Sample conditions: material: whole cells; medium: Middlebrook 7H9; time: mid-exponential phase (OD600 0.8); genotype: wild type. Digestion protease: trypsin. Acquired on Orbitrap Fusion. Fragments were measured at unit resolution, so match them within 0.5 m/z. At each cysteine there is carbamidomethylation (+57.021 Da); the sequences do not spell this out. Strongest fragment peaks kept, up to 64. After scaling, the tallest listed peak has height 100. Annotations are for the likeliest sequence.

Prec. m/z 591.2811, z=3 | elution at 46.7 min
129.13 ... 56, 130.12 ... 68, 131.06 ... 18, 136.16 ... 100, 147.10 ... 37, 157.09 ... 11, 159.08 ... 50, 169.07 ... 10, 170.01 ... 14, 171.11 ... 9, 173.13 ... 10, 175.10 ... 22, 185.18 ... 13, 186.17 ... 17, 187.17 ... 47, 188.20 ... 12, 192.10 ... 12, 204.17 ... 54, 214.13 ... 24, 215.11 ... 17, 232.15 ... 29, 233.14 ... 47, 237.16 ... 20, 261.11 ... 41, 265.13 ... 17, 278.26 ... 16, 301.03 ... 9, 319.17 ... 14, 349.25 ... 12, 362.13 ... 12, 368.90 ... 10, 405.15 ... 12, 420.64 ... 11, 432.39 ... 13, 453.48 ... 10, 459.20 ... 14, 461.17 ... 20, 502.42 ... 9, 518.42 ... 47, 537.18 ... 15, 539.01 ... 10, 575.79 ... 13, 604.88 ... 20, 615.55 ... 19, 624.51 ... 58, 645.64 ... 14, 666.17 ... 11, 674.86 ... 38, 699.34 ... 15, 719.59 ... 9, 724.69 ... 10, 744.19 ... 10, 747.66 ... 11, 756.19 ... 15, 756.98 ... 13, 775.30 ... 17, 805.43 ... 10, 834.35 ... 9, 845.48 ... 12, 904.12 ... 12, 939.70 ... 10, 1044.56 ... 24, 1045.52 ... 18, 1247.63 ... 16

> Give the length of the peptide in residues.
The peptide is 15 residues long.

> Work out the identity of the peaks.
129.13 → y1-H2O+
130.12 → y1-NH3+
136.16 → imm. Y
147.10 → y1+
186.17 → y2-H2O+
204.17 → y2+
233.14 → a2+
261.11 → b2+
319.17 → y3+
432.39 → y4+
518.42 → y9++
537.18 → y14+++
575.79 → y10++
624.51 → y11++
674.86 → y12++
1247.63 → y11+

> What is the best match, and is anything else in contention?
YPYTPDGNREFLDGK [0.99]

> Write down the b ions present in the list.
b2.